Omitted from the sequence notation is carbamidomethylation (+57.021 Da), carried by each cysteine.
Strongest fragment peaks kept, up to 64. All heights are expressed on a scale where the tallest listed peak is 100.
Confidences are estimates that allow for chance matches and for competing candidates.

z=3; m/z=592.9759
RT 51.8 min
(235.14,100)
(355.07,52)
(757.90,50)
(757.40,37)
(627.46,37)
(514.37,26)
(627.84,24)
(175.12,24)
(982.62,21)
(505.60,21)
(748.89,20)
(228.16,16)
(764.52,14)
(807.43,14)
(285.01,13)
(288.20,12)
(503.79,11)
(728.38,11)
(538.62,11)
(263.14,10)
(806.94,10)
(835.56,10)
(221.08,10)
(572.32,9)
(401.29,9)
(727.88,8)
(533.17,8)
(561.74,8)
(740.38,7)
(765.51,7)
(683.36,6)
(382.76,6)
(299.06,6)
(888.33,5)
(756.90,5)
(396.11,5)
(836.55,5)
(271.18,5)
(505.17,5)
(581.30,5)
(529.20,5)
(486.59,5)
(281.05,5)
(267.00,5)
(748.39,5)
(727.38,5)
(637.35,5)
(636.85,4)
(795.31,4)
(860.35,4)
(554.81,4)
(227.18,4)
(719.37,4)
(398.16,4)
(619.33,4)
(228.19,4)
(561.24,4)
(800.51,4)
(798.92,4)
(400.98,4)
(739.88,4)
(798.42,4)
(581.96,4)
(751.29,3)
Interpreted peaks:
175.12 → y1
288.20 → y2
401.29 → y3
514.37 → y4
627.46 → y5
764.52 → y6
382.76 → y6²⁺
835.56 → y7
982.62 → y8
636.85 → y10²⁺
486.59 → y12³⁺
757.90 → y13²⁺
505.60 → y13³⁺
807.43 → y14²⁺
538.62 → y14³⁺
263.14 → b2
795.31 → b7
398.16 → b7²⁺
271.18 → y2-NH3
627.84 → y10-H2O²⁺
748.89 → y13-H2O²⁺
798.42 → y14-H2O²⁺
798.92 → y14-NH3²⁺
235.14 → a2
227.18 → int(LL)
396.11 → int(GGQE[+23.9581])
637.35 → y10²⁺+i
Suggested sequence: YVGGQEHFAHLLILR plus an aluminium ion in place of three protons (+23.958 Da), site not determined
Reliability: good, 90%
Precursor neutral mass: 1775.906 Da

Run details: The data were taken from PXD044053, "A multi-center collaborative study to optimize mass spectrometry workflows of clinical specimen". Sample: Homo sapiens. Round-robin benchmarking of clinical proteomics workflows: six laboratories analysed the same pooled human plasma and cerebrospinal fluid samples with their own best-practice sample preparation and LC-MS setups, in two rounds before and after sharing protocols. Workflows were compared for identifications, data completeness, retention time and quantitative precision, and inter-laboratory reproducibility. Proteolysis: trypsin. Peptide fragmentation: HCD.